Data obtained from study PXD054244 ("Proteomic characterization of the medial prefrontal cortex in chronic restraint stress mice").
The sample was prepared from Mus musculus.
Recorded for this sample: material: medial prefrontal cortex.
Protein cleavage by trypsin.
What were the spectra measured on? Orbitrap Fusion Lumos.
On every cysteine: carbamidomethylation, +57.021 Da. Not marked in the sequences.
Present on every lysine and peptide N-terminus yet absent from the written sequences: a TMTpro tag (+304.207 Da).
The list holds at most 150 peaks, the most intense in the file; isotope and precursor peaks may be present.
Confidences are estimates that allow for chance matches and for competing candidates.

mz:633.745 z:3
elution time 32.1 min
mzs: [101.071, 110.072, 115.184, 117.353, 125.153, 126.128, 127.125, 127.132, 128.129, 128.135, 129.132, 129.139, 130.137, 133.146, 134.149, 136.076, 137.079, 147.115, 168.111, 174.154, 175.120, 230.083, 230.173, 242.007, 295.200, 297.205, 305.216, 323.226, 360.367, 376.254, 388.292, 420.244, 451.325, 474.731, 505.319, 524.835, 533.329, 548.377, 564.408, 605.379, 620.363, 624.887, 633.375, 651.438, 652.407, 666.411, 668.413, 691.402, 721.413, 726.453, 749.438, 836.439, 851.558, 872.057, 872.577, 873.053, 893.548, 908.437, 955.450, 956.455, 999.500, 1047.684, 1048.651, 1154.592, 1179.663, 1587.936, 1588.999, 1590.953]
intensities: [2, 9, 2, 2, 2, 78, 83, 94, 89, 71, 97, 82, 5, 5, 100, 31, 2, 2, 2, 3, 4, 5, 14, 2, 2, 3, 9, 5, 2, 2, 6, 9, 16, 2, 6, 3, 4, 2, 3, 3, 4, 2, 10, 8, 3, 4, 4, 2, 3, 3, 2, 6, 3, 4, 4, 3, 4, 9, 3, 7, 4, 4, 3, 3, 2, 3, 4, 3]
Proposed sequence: DKPVTVSLK - high
PTMs: only the fixed ones | Monoisotopic mass: 1898.2022 Da | Backbone bonds with an ion: 6 of 8 | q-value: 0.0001 | Protein match: G kinase-anchoring protein 1 (Gkap1, Q9JMB0) | Protein positions: 174-182 | Precursor neutral mass: 1898.213 Da
Fragment matches: tag reporter 126.128; tag reporter 127.125; tag reporter 127.132; tag reporter 128.129; tag reporter 128.135; tag reporter 129.132; tag reporter 129.139; tag reporter 130.137; tag reporter 133.146; tag reporter 134.149; intact tag 305.216; b1 420.244; y1 451.325; b4^2+ 524.835; y2 564.408; b6^2+ 624.887; y3 651.438; b7^2+ 668.413; y5 851.558; y7 1047.684; b4 1048.651